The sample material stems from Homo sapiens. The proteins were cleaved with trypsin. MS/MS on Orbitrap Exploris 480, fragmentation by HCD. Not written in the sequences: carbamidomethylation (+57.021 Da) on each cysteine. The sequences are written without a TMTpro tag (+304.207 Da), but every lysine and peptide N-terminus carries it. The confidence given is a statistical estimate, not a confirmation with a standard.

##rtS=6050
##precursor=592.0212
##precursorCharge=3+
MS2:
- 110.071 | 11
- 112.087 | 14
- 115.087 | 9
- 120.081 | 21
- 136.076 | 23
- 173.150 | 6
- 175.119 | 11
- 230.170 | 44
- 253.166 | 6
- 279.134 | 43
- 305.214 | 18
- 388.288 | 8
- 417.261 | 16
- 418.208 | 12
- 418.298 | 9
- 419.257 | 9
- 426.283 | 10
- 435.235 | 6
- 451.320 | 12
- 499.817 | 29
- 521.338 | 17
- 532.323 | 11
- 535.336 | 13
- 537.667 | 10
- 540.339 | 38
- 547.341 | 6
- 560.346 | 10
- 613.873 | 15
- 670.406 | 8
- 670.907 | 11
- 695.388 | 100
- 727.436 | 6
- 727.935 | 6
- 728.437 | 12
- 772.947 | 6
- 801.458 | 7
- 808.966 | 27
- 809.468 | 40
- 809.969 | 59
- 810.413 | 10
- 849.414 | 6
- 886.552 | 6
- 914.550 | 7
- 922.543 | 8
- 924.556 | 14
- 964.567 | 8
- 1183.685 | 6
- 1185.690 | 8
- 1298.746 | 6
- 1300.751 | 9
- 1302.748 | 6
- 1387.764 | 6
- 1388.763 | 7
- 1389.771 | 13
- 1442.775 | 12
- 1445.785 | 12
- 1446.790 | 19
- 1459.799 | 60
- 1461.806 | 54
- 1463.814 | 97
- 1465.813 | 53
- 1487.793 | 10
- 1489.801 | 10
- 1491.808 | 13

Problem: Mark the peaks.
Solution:
* 279.134 = y2+ +PY
* 435.235 = y3+ +R
* 695.388 = y5+ +FL
* 810.413 = y6+ +D
* 419.257 = b1+ +N
* 426.283 = b2++ +K
* 540.339 = b4++ +LD
* 613.873 = b5++ +F
* 418.208 = y3-NH3+
* 417.261 = internal-FLR
* 112.087 = R-NH3 immonium
* 120.081 = F immonium
* 136.076 = Y immonium
* 305.214 = tag ion

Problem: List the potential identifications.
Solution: NKLDFLRPY
Chance of being right: 0.99
Could also be: none

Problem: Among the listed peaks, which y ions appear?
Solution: y2, y3, y5 and y6.

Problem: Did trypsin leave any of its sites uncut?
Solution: n = 1; after K2.

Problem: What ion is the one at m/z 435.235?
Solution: m/z 435.235 is y3+: the last 3 residues (RPY), charge 1+.